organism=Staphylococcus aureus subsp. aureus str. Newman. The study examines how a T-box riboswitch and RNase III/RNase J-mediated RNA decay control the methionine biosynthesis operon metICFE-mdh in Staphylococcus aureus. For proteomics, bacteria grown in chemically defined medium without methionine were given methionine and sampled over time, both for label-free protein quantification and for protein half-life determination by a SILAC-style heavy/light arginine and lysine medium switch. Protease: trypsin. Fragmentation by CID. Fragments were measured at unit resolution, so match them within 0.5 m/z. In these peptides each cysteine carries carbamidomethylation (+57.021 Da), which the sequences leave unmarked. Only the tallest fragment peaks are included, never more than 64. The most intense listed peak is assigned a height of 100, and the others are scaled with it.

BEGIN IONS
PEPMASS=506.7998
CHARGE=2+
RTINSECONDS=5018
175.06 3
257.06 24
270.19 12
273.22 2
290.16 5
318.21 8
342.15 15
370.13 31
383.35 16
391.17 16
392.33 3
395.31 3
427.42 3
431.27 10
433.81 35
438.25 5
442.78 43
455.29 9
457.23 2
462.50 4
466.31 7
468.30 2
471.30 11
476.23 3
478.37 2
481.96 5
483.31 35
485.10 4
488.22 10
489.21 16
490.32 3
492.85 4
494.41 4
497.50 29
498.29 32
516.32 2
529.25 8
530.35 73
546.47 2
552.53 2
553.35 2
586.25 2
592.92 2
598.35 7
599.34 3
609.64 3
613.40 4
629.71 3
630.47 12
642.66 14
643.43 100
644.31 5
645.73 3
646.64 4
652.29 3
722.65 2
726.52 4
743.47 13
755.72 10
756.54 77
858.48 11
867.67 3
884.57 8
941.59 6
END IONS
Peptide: AGQIIFLDK[Label:13C(6)15N(2)]
Reliability: 0.99
Mods: a heavy SILAC label on K9
Formula: C41[13C]6H77N9[15N]2O13
Share of listed intensity explained: 71%
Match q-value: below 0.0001
Protein match: ABC transporter ATP-binding protein (NWMN_0613, A0A0H3KEV4)
Protein positions: 537-545
Protein's organism: Staphylococcus aureus
Peaks accounted for: 257.06: b3; 270.19: y2; 370.13: b4; 383.35: y3; 433.81: y7-H2O++; 442.78: y7++; 455.29: a5; 466.31: b5-NH3; 471.30: y8++; 483.31: b5; 498.29: parent-H2O++; 530.35: y4; 613.40: b6-NH3; 630.47: b6; 643.43: y5; 644.31: y5 13C; 726.52: b7-NH3; 743.47: b7; 756.54: y6; 858.48: b8; 884.57: y7; 941.59: y8